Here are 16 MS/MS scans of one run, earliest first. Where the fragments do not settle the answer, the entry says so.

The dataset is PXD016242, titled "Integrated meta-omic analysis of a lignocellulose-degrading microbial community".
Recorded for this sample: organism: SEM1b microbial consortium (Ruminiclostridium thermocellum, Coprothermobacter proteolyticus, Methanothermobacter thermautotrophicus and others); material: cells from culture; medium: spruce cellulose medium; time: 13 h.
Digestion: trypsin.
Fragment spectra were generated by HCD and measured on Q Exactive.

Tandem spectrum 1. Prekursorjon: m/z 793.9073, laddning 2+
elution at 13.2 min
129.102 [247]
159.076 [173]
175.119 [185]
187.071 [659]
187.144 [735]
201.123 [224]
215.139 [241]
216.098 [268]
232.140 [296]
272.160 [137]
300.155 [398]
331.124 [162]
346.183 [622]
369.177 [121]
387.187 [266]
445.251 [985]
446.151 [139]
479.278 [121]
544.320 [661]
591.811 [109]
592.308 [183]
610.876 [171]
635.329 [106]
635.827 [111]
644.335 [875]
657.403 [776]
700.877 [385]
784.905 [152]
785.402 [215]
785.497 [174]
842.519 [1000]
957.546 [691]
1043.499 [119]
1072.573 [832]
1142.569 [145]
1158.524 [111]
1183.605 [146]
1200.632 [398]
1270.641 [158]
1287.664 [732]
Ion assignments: 159.076 a(2), 175.119 y(1), 187.071 b(2), 201.123 internal IS, 216.098 internal SQ, 232.140 y(2), 272.160 a(3), 300.155 b(3), 331.124 internal SQD, 346.183 y(3), 369.177 b(4)-H2O, 387.187 b(4), 445.251 y(4), 446.151 internal SQDN[Deamidated], 479.278 y(9)^2, 544.320 y(5), 591.811 y(11)-H2O^2, 592.308 y(11)-NH3^2, 635.329 y(12)-H2O^2, 635.827 y(12)-NH3^2, 644.335 y(12)^2, 657.403 y(6), 700.877 y(13)^2, 784.905 p-H2O^2, 785.402 p-NH3^2, 785.497 y(7), 842.519 y(8), 957.546 y(9), 1043.499 b(10), 1072.573 y(10), 1142.569 b(11), 1183.605 y(11)-NH3, 1200.632 y(11), 1270.641 y(12)-NH3, 1287.664 y(12)
Best match: GEISQDN[Deamidated]GKLVVNGR, 0.99
Calculated mass: 1585.8060 Da
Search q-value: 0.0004
Source protein: Glyceraldehyde-3-phosphate dehydrogenase (Cthe_0137, A3DBP9)
Order not shown by the fragments: G1-E2

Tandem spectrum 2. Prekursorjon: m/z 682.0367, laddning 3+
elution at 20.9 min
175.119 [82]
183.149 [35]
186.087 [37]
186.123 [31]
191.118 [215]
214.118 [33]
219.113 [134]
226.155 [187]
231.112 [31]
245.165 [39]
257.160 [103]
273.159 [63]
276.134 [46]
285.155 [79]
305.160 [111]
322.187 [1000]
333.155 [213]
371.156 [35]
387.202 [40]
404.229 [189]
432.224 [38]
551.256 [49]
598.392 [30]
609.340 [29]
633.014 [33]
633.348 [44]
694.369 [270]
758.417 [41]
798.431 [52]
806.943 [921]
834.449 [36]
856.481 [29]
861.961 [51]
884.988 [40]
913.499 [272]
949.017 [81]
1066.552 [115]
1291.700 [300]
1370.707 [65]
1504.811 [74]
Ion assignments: 175.119 y(1), 186.087 internal AGG, 191.118 a(2), 214.118 internal GGV, 219.113 b(2), 226.155 internal PK, 276.134 b(3), 285.155 internal AGGV, 305.160 y(2)-NH3, 322.187 y(2), 333.155 b(4), 404.229 a(5), 432.224 b(5), 551.256 y(4), 633.014 y(17)^3, 633.348 y(17)^3+i, 694.369 y(11)^2, 758.417 y(12)^2, 798.431 y(13)-NH3^2, 806.943 y(13)^2, 856.481 y(14)^2, 861.961 b(16)^2, 884.988 y(15)^2, 913.499 y(16)^2, 949.017 y(17)^2, 1370.707 y(11)-NH3
Best match: FAGGVPKPIVLREENN[Deamidated]FR, 0.99
Calculated mass: 2043.0902 Da
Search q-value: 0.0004
Source protein: Aminotransferase (COPRO5265_1194, B5Y9Q5)
Order not shown by the fragments: P8-E14, N15-N16

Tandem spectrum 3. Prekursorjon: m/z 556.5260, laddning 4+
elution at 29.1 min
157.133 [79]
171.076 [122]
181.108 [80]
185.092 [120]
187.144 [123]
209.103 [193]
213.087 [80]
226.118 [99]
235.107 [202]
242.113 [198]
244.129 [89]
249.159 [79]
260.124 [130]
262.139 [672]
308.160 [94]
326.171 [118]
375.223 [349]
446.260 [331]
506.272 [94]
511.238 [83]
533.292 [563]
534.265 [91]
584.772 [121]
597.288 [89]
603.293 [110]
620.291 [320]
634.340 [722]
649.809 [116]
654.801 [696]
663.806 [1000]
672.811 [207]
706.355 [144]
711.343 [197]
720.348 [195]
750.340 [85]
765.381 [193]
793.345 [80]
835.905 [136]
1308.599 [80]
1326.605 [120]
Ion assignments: 181.108 internal AH-CO, 209.103 internal AH, 213.087 b(2)-H2O, 242.113 internal TSA-H2O, 244.129 y(2)-H2O, 260.124 internal TSA, 262.139 y(2), 326.171 b(3)-H2O, 375.223 y(3), 446.260 y(4), 511.238 b(9)-H2O^2, 533.292 y(5), 534.265 b(5)-H2O, 584.772 b(10)-H2O^2, 603.293 y(16)^3, 620.291 b(11)-H2O^2, 634.340 y(6), 663.806 b(12)-H2O^2, 672.811 b(12)^2, 720.348 b(13)-H2O^2, 750.340 b(7)-H2O, 765.381 y(7), 835.905 y(15)^2, 1326.605 b(12)-H2O
Best match: ETIAHTDDRFASIMTSALDK at M+1, 0.90
Calculated mass: 2221.0685 Da
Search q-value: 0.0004
Source protein: Alanine--glyoxylate aminotransferase 1 (COPRO5265_1352, B5Y5X4)
Order not shown by the fragments: E1-A4, T6-S12, D19-K20

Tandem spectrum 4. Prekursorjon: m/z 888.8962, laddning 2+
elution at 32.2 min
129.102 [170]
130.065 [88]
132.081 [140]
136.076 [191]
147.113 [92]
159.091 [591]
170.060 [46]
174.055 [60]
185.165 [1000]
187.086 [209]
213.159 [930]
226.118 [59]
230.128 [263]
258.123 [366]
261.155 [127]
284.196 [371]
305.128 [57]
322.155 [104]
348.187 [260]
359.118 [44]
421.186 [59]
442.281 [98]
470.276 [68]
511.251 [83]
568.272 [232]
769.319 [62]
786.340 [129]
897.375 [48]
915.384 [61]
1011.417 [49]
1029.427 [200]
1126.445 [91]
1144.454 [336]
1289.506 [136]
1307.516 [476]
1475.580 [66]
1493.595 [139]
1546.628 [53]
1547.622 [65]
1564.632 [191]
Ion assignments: 129.102 y(1)-H2O, 136.076 imm(Y), 147.113 y(1), 159.091 imm(W), 185.165 a(2), 213.159 b(2), 230.128 internal AW-CO, 258.123 internal AW, 261.155 y(2), 284.196 b(3), 348.187 y(3), 359.118 internal DNE, 421.186 internal AWY, 442.281 a(4), 470.276 b(4), 511.251 y(4), 568.272 y(5), 769.319 y(6)-NH3, 786.340 y(6), 897.375 y(7)-H2O, 915.384 y(7), 1011.417 y(8)-H2O, 1029.427 y(8), 1126.445 y(9)-H2O, 1144.454 y(9), 1289.506 y(10)-H2O, 1307.516 y(10), 1475.580 y(11)-H2O, 1493.595 y(11), 1546.628 y(12)-H2O, 1547.622 y(12)-H2O+i, 1564.632 y(12)
Best match: LVAWYDNEW[Dioxidation]GYSNK, 0.90
Calculated mass: 1775.7791 Da
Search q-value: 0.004
Source protein: Glyceraldehyde-3-phosphate dehydrogenase (Cthe_0137, A3DBP9)
Order not shown by the fragments: L1-V2

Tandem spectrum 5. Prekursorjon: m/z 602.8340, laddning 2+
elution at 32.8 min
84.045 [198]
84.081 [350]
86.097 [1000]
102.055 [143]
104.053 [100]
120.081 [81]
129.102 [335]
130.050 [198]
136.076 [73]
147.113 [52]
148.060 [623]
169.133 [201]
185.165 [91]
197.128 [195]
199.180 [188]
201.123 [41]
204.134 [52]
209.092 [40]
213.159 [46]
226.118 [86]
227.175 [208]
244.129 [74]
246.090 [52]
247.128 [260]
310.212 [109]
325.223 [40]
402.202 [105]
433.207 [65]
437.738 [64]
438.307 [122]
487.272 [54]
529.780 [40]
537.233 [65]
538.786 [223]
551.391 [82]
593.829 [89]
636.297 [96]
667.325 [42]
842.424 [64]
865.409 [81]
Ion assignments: 84.081 imm(K-NH3), 86.097 imm(L/I), 129.102 y(1)-H2O, 147.113 y(1), 199.180 a(2), 204.134 y(2), 227.175 b(2), 310.212 internal LPV, 433.207 y(8)^2, 593.829 p-H2O^2, 865.409 y(8)
Best match: LLLPVDNVVGK with a calcium ion in place of two protons (+37.947 Da) (unlocalised), 0.40; or other, 0.60

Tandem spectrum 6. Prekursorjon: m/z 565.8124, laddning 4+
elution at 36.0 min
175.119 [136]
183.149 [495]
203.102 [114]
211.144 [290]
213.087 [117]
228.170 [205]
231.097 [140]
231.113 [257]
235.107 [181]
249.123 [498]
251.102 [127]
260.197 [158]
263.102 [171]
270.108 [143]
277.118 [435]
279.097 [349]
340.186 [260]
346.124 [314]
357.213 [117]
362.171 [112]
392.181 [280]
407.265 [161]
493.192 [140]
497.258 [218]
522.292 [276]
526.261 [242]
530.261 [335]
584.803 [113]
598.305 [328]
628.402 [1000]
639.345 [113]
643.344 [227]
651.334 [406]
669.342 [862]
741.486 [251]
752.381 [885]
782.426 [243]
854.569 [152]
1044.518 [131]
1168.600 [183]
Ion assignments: 211.144 b(2)-NH3, 228.170 b(2), 260.197 y(2), 270.108 internal PDG, 340.186 internal PLE, 346.124 internal TED, 407.265 y(3), 493.192 internal TEDF, 522.292 y(4), 530.261 internal PLEW[Trp->Kynurenin], 643.344 internal PLEW[Trp->Kynurenin]I, 651.334 y(5), 752.381 y(6)
Best match: KVPLEW[Trp->Kynurenin]IKPDGAGLTEDFIK, 0.30; or other, 0.70

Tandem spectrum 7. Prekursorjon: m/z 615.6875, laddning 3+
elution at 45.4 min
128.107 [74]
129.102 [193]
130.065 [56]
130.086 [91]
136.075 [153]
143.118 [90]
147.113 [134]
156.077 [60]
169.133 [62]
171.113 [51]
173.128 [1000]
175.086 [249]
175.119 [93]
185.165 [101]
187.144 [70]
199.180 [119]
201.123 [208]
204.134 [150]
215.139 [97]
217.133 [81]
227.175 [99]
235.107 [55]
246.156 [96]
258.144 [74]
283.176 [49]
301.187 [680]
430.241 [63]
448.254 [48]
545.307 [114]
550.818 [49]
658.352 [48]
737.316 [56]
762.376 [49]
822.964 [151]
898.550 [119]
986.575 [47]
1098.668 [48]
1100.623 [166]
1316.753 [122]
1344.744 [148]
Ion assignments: 129.102 y(1)-H2O, 130.086 y(1)-NH3, 143.118 internal IG-CO, 147.113 y(1), 171.113 internal IG, 173.128 a(2), 187.144 internal IT-CO, 201.123 b(2), 204.134 y(2), 215.139 internal IT, 258.144 b(3), 283.176 y(3)-H2O, 301.187 y(3), 430.241 y(4)-H2O, 448.254 y(4), 545.307 y(5), 822.964 y(14)^2, 1098.668 b(10)
Best match: SIGLFRPITIW[Oxidation]PFPGK, 0.75; or other, 0.25

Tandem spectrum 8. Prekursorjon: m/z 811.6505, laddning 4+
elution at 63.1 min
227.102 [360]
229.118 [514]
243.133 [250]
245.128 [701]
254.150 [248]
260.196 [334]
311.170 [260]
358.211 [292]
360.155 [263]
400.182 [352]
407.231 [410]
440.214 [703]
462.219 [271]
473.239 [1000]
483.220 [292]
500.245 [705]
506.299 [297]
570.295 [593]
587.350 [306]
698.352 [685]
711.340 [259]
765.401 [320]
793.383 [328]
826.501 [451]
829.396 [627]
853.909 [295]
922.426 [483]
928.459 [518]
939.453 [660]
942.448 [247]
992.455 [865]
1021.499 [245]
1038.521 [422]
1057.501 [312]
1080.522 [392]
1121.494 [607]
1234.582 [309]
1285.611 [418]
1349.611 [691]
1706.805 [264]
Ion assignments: 229.118 internal VE, 243.133 internal LE, 245.128 internal PF, 254.150 b(3)-H2O, 260.196 y(2), 311.170 internal PNV, 358.211 internal PFI, 360.155 internal DPF, 400.182 internal GIND, 407.231 y(3), 440.214 internal PNVE, 473.239 internal DPFI, 483.220 b(5)-NH3, 500.245 b(5), 506.299 y(4)-CH4SO, 570.295 y(4), 698.352 y(5), 711.340 b(7), 793.383 b(8)-NH3, 829.396 y(6), 853.909 y(13)^2, 922.426 b(9)-NH3, 928.459 y(7)-CH4SO, 939.453 b(9), 992.455 y(7), 1021.499 b(10)-NH3, 1038.521 b(10), 1057.501 y(8)-CH4SO, 1121.494 y(8), 1234.582 y(9), 1285.611 y(10)-CH4SO, 1349.611 y(10), 1706.805 y(13)
Best match: ASLNNPNVEVVGINDPFIDLEYMQYM[Oxidation]LK at M+1, 0.95
Calculated mass: 3241.5675 Da
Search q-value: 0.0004
Source protein: Glyceraldehyde-3-phosphate dehydrogenase (Cthe_0137, A3DBP9)
Order not shown by the fragments: A1-N5, P6-N7, V8-E9, V11-D15, P16-I18, L27-K28

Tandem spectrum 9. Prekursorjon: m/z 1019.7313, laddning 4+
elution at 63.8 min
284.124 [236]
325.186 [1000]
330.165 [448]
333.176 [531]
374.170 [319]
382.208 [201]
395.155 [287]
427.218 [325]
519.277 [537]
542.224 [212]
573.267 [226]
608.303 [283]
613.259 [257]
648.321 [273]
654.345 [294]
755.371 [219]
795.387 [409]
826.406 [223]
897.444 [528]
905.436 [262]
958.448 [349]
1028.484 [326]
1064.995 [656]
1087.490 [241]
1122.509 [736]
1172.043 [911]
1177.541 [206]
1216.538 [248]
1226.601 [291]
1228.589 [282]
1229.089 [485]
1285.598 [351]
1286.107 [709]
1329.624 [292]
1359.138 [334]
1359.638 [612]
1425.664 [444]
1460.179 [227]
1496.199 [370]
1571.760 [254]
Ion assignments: 284.124 internal GPE, 325.186 internal PVQ, 330.165 b(3), 333.176 y(3), 374.170 internal PEF, 382.208 internal PVQG, 427.218 b(4), 519.277 y(5), 608.303 internal PVQGPE, 648.321 y(6), 654.345 b(6), 795.387 y(7), 905.436 y(15)^2, 958.448 y(8), 1064.995 y(18)^2, 1087.490 y(9), 1122.509 y(19)^2, 1172.043 y(20)^2, 1216.538 y(10), 1226.601 b(12), 1228.589 y(21)^2, 1229.089 y(21)^2+i, 1285.598 y(22)^2, 1286.107 y(22)^2+i, 1329.624 y(11), 1359.138 y(23)^2, 1359.638 y(23)^2+i, 1460.179 y(25)^2, 1571.760 y(13)
Best match: TDLPVQGPEFAAMFNIVDGFDTHNKIQ[Deamidated]EYFESVDAK at M+2, 0.85; or other, 0.15
Calculated mass: 4072.9041 Da
Source protein: Meso-diaminopimelate D-dehydrogenase (ddh, A3DDX7)
Order not shown by the fragments: T1-L3, V5-Q6, G7-A11, G19-D21, T22-H23, N24-K25, S32-V33, D34-K36

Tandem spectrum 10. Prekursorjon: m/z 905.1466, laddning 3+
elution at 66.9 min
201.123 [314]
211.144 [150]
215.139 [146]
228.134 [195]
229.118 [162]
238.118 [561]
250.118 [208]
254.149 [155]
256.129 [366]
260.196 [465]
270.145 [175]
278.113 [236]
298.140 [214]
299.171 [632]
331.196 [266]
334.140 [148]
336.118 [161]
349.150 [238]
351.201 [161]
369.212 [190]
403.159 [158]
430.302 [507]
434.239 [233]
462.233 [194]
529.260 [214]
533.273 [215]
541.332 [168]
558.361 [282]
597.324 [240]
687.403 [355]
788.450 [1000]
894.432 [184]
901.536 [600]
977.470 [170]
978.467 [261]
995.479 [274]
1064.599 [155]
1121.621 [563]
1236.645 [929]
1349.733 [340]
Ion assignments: 201.123 internal VT, 215.139 internal IT, 228.134 internal LN, 229.118 internal ID, 238.118 internal PAS-H2O, 250.118 internal NY-CO, 256.129 internal PAS, 260.196 y(2), 270.145 internal TPA, 278.113 internal NY, 299.171 b(3), 334.140 internal AFD, 336.118 internal DGY, 349.150 internal NYA, 369.212 internal VTPA, 430.302 y(4), 434.239 a(4), 462.233 b(4), 533.273 b(5), 541.332 y(5)-NH3, 558.361 y(5), 597.324 internal PASLID, 687.403 y(6), 788.450 y(7), 894.432 b(8), 901.536 y(8), 977.470 b(9)-H2O, 978.467 b(9)-NH3, 995.479 b(9), 1064.599 y(9), 1121.621 y(10), 1236.645 y(11), 1349.733 y(12)
Best match: ALNYAFDVTPASLIDGYITEQGILK at M+1, 0.99
Calculated mass: 2711.4058 Da
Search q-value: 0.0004
Source protein: Methylthioribose-1-phosphate isomerase (gcn, B5Y9H1)
Order not shown by the fragments: A1-N3, F6-V8, P10-L13, G22-I23, L24-K25

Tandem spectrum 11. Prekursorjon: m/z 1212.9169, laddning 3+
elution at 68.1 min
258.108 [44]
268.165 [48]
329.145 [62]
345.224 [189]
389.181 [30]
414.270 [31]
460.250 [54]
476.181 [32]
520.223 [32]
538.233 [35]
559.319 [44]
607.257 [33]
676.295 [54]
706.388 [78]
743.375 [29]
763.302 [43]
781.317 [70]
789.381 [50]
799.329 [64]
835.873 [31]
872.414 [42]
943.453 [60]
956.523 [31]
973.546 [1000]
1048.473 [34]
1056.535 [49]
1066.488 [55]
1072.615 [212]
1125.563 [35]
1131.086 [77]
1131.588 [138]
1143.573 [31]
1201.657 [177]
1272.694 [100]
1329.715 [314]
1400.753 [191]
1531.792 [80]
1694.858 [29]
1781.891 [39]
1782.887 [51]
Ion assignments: 258.108 internal QE, 268.165 internal PGI, 329.145 internal QEA, 345.224 y(3), 460.250 y(4), 476.181 internal M[Oxidation]QEA, 520.223 b(5)-H2O, 538.233 b(5), 559.319 y(5), 607.257 b(6)-H2O, 706.388 y(6), 781.317 b(8)-H2O, 799.329 b(8), 956.523 y(9)-NH3, 973.546 y(9), 1048.473 b(11)-H2O, 1066.488 b(11), 1072.615 y(10), 1201.657 y(11), 1272.694 y(12), 1329.715 y(13), 1400.753 y(14), 1531.792 y(15), 1694.858 y(16), 1781.891 y(17), 1782.887 y(17)+i
Best match: YAMTASSSPGISLM[Oxidation]QEALSYMAGAEVPGLFVDAVR at M+1, 0.85; or other, 0.15
Calculated mass: 3634.7357 Da
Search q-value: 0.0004
Source protein: Ketoisovalerate oxidoreductase subunit VorB (VOR) (2-oxoisovalerate oxidoreductase beta chain) (2-oxoisovalerate ferredoxinreductase subunit beta) (COPRO5265_0785, B5Y8N5)
Order not shown by the fragments: Y1-A5, P9-I11, S12-L18, P27-L29, A33-R35

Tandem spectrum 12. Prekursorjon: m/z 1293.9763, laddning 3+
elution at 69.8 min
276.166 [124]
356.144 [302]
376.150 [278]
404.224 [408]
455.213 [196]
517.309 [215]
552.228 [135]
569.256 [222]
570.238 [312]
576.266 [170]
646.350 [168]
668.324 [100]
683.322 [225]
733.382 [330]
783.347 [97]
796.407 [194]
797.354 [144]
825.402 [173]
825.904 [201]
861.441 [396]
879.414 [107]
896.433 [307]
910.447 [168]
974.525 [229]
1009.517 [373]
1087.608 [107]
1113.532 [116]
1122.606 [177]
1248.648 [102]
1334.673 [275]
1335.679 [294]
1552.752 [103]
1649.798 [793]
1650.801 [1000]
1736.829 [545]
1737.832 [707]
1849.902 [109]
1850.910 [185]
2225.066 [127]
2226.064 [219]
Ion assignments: 276.166 y(2), 356.144 internal PEE, 376.150 internal PDY, 404.224 y(4), 455.213 internal PEEV, 517.309 y(5), 552.228 b(5)-NH3, 569.256 b(5), 570.238 internal PEEVD, 576.266 internal PDYLS, 646.350 y(6), 668.324 b(6), 683.322 internal PEEVDL, 733.382 y(7), 783.347 b(7), 825.402 y(15)^2, 825.904 y(15)^2+i, 861.441 y(8), 879.414 b(8)-NH3, 896.433 b(8), 974.525 y(9), 1009.517 b(9), 1087.608 y(10), 1122.606 b(10), 1334.673 y(12), 1335.679 y(12)+i, 1552.752 y(14), 1649.798 y(15), 1650.801 y(15)+i, 1736.829 y(16), 1737.832 y(16)+i, 1849.902 y(17), 1850.910 y(17)+i, 2225.066 y(20), 2226.064 y(20)+i
Best match: VNPEEVDLIIVTTETPDYLSPSMSC[Carbamidomethyl]LIQSEIGATR at M+2, 0.99
Calculated mass: 3876.9013 Da
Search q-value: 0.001
Source protein: Beta-ketoacyl-[acyl-carrier-protein] synthase III (fabH, A3DDZ1)
Order not shown by the fragments: V1-E5, V11-T15, P16-Y18, S22-M23, S24-C25, G32-A33, T34-R35

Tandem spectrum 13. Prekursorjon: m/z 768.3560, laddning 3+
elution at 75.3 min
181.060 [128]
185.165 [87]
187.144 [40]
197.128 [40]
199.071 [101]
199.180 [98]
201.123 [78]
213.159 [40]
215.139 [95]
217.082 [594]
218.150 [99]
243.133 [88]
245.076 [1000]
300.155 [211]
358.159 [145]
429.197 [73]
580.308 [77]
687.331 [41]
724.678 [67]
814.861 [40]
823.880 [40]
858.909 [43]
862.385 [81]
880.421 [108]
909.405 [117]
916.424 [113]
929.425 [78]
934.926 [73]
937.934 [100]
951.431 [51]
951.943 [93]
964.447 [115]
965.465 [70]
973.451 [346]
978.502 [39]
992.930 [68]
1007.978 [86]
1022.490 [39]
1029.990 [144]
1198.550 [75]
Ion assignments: 187.144 internal IT-CO, 197.128 internal IT-H2O, 201.123 y(2)-NH3, 215.139 internal IT, 217.082 a(2), 218.150 y(2), 243.133 internal EI, 245.076 b(2), 300.155 internal IAD, 358.159 b(3), 429.197 b(4), 580.308 y(5), 823.880 y(14)^2, 880.421 y(15)^2, 929.425 y(16)-NH3^2, 937.934 y(16)^2, 964.447 y(17)-H2O^2, 973.451 y(17)^2, 1029.990 y(18)^2
Best match: DEIADIIGQITTNWDFNTAK with a calcium ion in place of two protons (+37.947 Da) (unlocalised), 0.40; or other, 0.60

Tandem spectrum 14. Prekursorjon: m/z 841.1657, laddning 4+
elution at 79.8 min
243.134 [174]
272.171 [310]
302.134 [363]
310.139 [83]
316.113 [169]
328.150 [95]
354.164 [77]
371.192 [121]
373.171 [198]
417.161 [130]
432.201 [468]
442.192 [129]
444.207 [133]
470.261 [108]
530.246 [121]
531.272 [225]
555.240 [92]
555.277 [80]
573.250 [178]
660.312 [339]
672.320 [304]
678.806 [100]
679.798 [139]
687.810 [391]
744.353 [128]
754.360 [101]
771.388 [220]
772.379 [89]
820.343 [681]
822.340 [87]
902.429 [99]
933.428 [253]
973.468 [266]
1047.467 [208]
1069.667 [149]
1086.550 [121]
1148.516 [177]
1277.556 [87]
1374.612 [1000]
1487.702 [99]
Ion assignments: 243.134 internal EI, 272.171 y(2), 302.134 b(3), 310.139 internal PET-H2O, 316.113 internal GEE, 328.150 internal PET, 371.192 internal VAAE, 373.171 b(4), 417.161 internal TGEE, 432.201 y(3), 442.192 internal PETN, 444.207 b(5), 531.272 y(4), 555.240 b(6)-H2O, 555.277 internal PETNL, 573.250 b(6), 660.312 y(5), 672.320 b(7), 678.806 y(11)-H2O^2, 687.810 y(11)^2, 744.353 y(12)^2, 771.388 b(8), 820.343 y(6), 933.428 y(7), 1047.467 y(8), 1148.516 y(9), 1277.556 y(10), 1374.612 y(11), 1487.702 y(12)
Best match: SDVAAEVVM[Oxidation]ALLTGEEIELPETNLC[Carbamidomethyl]EVC[Carbamidomethyl]PR at M+1, 0.90
Calculated mass: 3359.5935 Da
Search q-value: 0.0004
Source protein: F420-nonreducing hydrogenase (DNK57_05505, A0A842YL44)
Order not shown by the fragments: S1-V3, M9-E18, P29-R30

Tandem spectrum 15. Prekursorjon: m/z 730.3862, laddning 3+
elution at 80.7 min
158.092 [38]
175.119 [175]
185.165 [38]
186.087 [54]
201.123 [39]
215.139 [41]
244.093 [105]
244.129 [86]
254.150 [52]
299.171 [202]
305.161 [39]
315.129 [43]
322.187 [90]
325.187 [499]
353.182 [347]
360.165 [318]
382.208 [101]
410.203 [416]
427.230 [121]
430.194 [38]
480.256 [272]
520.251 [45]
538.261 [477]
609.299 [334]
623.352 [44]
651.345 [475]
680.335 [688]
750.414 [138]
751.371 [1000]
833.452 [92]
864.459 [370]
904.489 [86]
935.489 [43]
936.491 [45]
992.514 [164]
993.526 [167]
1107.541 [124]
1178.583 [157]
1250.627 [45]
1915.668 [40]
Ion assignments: 158.092 a(2), 175.119 y(1), 186.087 b(2), 201.123 internal VT, 244.093 internal ADG, 244.129 internal TAA, 299.171 internal LGQ, 305.161 y(2)-NH3, 315.129 internal AADG, 322.187 y(2), 353.182 b(4)-NH3, 410.203 b(5)-NH3, 427.230 b(5), 480.256 y(4), 538.261 b(6)-NH3, 609.299 y(5), 651.345 b(7)-NH3, 680.335 y(6), 750.414 b(8)-NH3, 751.371 y(7), 864.459 y(8), 935.489 y(9), 936.491 y(9)+i, 992.514 y(10), 993.526 b(11)-NH3, 1107.541 y(11), 1178.583 y(12)
Best match: QGALGQIVTAAADGAIAAESAFR at M+1, 0.98
Calculated mass: 2187.1284 Da
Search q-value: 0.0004
Source protein: Thioredoxin reductase (trxB2, B5Y8V9)
Order not shown by the fragments: Q1-G2, A3-G5, Q6-A11, S20-A21

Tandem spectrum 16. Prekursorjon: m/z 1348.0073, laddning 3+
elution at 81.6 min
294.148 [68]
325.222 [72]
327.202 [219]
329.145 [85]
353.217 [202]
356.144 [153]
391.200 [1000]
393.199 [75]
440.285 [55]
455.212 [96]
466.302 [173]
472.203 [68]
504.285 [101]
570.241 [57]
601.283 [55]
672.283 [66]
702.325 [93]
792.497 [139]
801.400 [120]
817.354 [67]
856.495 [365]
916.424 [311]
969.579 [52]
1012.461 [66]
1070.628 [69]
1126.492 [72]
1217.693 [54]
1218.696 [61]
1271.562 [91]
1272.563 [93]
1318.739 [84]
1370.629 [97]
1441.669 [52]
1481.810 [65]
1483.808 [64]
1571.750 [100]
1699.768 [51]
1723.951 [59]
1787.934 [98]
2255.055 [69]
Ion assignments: 294.148 y(2), 327.202 y(3)-CH4SO, 329.145 internal AEQ, 353.217 internal LPAA, 356.144 internal PEE, 391.200 y(3), 440.285 y(4)-CH4SO, 455.212 internal PEEV, 466.302 internal PAALI, 472.203 internal QLDD, 504.285 y(4), 601.283 b(5), 702.325 b(6), 792.497 y(8)-CH4SO, 801.400 b(7), 856.495 y(8), 916.424 b(8), 969.579 y(9), 1012.461 b(18)-H2O^2, 1070.628 y(10), 1217.693 y(11), 1218.696 y(11)+i, 1271.562 b(11), 1272.563 b(11)+i, 1318.739 y(12), 1370.629 b(12), 1441.669 b(13), 1481.810 y(13)
Best match: VEEDKTVDPEEVAEQLDDIVGTFYTFTLPAALIPM[Oxidation]K at M+2, 0.85; or VEEDKTVDPEEVAEQ[Deamidated]LDDIVGTFYTFTLPAALIPM[Oxidation]K at M+1, 0.05
Calculated mass: 4038.9911 Da
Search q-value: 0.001
Source protein: F420-non-reducing hydrogenase subunit G (mvhG, Q50782)
Order not shown by the fragments: V1-K5, P9-E11, E14-F23, P29-L32, M35-K36